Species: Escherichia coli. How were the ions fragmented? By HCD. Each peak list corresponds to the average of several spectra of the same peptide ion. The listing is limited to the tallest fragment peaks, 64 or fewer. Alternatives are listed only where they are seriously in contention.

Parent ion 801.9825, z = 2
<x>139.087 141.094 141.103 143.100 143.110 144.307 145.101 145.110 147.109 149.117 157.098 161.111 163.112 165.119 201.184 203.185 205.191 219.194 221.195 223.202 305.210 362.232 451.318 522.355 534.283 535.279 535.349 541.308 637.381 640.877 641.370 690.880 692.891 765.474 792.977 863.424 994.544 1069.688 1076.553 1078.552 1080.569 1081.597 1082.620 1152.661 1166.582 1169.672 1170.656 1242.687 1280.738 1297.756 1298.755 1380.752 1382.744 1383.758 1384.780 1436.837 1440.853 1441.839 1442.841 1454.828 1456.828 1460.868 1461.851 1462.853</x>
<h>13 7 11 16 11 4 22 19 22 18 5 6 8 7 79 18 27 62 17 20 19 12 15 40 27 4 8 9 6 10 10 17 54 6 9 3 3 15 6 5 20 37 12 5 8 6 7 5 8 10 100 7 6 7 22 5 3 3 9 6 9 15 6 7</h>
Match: (+304.21)-GGDK(+304.21)DAK(+304.21)
Conf.: 99%
Could also be: none found
Chemical formula: C48[13C]21H119N18[15N]3O21 | Protein match: Ribosome-binding ATPase YchF (ychF, P0ABU2) | Position in protein: 153-159 | Taxon: Escherichia coli | Residues whose order the peaks leave open: G2-D3
Identified fragments:
* 305.210 = whole tag
* 362.232 = b1
* 451.318 = y1
* 522.355 = y2
* 534.283 = b3
* 535.279 = b3 iso1
* 535.349 = y4^2+
* 541.308 = b5^2+
* 637.381 = y3
* 792.977 = precursor-H2O^2+
* 1069.688 = y4
* 1081.597 = b5
* 1152.661 = b6